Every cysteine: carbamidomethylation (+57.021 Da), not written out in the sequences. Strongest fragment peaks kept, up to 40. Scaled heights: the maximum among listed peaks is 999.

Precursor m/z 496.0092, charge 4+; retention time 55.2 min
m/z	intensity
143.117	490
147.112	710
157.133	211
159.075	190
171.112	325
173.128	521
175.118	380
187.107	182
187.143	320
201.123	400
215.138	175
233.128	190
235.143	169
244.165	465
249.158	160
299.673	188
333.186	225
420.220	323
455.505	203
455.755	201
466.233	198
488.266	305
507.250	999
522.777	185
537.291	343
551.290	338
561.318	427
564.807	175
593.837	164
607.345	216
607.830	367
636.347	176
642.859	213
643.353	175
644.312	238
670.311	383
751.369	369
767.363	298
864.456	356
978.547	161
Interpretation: AVKN[Deamidated]AREM[Oxidation]ALLPYSSSAR
Est. probability: 0.80
Close rivals: none of these 0.20
Precursor neutral mass: 1980.008 Da
Fragment ions:
507.250 → y5+
143.117 → a2+
670.311 → y6+
175.118 → y1+
607.830 → b11++
551.290 → b10++
171.112 → b2+
420.220 → y4+
488.266 → y9-H2O++
767.363 → y7+
333.186 → y3+

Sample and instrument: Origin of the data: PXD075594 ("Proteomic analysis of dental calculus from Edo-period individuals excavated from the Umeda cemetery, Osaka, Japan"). Experimental condition: organism: Homo sapiens; material: dental calculus (archaeological). The digest was prepared with trypsin. Instrument and fragmentation method: Q Exactive Plus, HCD.